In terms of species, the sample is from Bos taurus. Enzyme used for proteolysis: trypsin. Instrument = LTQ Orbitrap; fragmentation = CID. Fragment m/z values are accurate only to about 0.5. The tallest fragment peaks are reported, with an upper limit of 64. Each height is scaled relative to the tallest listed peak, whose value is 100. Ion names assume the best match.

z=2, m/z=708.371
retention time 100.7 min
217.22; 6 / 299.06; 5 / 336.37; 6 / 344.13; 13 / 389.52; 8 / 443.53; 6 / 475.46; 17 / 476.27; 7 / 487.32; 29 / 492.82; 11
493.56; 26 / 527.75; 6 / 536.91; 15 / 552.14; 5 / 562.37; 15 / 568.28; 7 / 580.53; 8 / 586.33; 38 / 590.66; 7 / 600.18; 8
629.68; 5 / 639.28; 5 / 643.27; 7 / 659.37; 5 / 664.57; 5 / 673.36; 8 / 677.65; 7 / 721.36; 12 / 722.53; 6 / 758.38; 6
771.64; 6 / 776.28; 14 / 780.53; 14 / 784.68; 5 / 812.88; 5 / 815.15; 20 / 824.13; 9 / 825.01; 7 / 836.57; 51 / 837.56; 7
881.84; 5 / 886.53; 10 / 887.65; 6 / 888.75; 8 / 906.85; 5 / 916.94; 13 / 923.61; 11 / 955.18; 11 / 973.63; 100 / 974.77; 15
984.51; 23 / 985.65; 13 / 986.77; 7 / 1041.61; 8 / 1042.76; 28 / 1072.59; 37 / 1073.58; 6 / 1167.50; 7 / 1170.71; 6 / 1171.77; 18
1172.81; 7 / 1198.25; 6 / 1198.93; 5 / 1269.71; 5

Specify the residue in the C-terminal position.
K, lysine.

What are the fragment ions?
217.22 → a(2)
344.13 → b(3)
443.53 → b(4)
487.32 → y(9)^2+
536.91 → y(10)^2+
562.37 → b(5)-H2O
580.53 → b(5)
586.33 → y(11)^2+
600.18 → b(11)^2+
664.57 → y(6)
721.36 → y(7)
722.53 → y(7) 13C
836.57 → y(8)
837.56 → y(8) 13C
973.63 → y(9)
974.77 → y(9) 13C
1072.59 → y(10)
1073.58 → y(10) 13C
1170.71 → a(11)
1171.77 → y(11)
1172.81 → y(11) 13C
1269.71 → b(12)

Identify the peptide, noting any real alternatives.
1) MLVVHDGFEGLAK | secure, 99%

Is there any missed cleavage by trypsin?
Missed sites: 0.